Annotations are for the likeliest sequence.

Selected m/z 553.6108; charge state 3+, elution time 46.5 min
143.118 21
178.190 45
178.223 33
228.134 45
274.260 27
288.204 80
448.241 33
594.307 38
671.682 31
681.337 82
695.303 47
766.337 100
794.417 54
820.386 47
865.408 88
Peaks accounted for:
y(6): 594.307
y(7): 681.337
b(6): 695.303
b(7): 766.337
y(8): 794.417
b(8): 865.408
Candidates, best first:
#1 LHEDAEAVLSSSVSSK	0.90
Mods: none; Monoisotopic mass: 1657.8159 Da; Precursor error: -3.2 ppm; Intensity explained: 53%; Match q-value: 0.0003; Species: Homo sapiens; Neutral mass: 1657.811 Da; Order not shown by the fragments: L1-E6, S11-K16

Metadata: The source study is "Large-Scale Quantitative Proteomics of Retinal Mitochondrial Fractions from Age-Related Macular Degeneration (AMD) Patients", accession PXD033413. The sample is from Homo sapiens. The protease here was trypsin. The spectra were recorded on Orbitrap Fusion Lumos.